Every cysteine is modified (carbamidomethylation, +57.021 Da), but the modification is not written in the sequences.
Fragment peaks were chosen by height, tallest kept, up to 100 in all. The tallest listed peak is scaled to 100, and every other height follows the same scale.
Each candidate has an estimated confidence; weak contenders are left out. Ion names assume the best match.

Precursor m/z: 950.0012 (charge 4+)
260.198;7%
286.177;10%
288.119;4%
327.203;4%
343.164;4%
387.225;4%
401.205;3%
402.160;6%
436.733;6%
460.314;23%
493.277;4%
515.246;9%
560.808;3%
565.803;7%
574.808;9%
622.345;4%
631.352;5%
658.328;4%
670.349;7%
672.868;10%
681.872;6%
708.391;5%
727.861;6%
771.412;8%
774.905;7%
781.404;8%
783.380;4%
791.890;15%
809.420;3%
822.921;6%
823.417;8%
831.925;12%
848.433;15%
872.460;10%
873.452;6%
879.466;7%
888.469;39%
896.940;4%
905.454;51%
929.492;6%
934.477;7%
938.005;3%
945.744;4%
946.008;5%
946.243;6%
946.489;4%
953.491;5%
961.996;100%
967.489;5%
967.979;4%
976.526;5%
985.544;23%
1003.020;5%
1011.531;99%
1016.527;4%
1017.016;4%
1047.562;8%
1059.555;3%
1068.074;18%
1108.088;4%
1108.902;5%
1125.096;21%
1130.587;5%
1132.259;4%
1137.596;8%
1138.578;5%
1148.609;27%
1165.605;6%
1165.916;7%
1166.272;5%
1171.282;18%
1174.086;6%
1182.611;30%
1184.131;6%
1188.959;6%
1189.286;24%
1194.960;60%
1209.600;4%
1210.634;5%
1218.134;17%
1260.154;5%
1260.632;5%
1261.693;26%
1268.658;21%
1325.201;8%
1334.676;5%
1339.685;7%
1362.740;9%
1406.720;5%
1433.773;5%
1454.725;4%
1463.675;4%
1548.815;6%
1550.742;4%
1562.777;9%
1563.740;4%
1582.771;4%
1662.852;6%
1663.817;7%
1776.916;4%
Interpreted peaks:
260.198: y2 +IK
460.314: y4 +SL
1210.634: y11
1339.685: y12 +E
670.349: y12++
1454.725: y13 +D
727.861: y13++
1582.771: y14 +Q
791.890: y14++
848.433: y15++ +L
905.454: y16++ +N
961.996: y17++ +L
1011.531: y18++ +V
1068.074: y19++ +L
1125.096: y20++ +N
1182.611: y21++ +D
1218.134: y22++ +A
1268.658: y23++ +T
1325.201: y24++ +L
1406.720: y25++ +Y
1137.596: y30+++
1171.282: y31+++ +T
1194.960: y32+++ +A
286.177: b3 +TIA
387.225: b4 +T
872.460: b8
436.733: b8++
985.544: b9 +I
493.277: b9++
1148.609: b10 +Y
574.808: b10++
1261.693: b11 +L
631.352: b11++
1362.740: b12 +T
681.872: b12++
1433.773: b13 +A
1548.815: b14 +D
774.905: b14++
1662.852: b15 +N
831.925: b15++
888.469: b16++ +L
938.005: b17++ +V
783.380: y14-NH3++
896.940: y16-NH3++
953.491: y17-NH3++
1003.020: y18-NH3++
1059.555: y19-NH3++
1174.086: y21-NH3++
1209.600: y22-NH3++
1130.587: b10-H2O
565.803: b10-H2O++
622.345: b11-H2O++
672.868: b12-H2O++
708.391: b13-H2O++
822.921: b15-H2O++
823.417: b15-NH3++
879.466: b16-H2O++
929.492: b17-NH3++
945.744: precursor-NH3++++
288.119: int. TAD
327.203: int. NLV
343.164: int. DNL
401.205: int. LTAD
402.160: int. TADN
Best candidate: TIATSQNRIYLTADNLVLNLQDESFTRGSDSLIK
Match probability: 0.99
PTMs: none
Formula: C164H270N46O57
Calculated mass: 3795.9643 Da
Mass error: +3.0 ppm
Intensity explained: 81%
Bonds covered: 21 of 33
Protein match: Prohibitin-2 (Phb2, O35129)
Location: 263-296
Protein's organism: Mus musculus
Order not fixed by the main ion series: T1-I2, S5-R8, S24-D30, S31-L32, I33-K34

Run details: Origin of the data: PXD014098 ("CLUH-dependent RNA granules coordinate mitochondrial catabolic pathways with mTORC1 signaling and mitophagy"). This sample is of Mus musculus origin. Sample details: material: primary hepatocytes; genotype: liver-specific Cluh knockout. enzyme=trypsin. Setup: Q Exactive, HCD.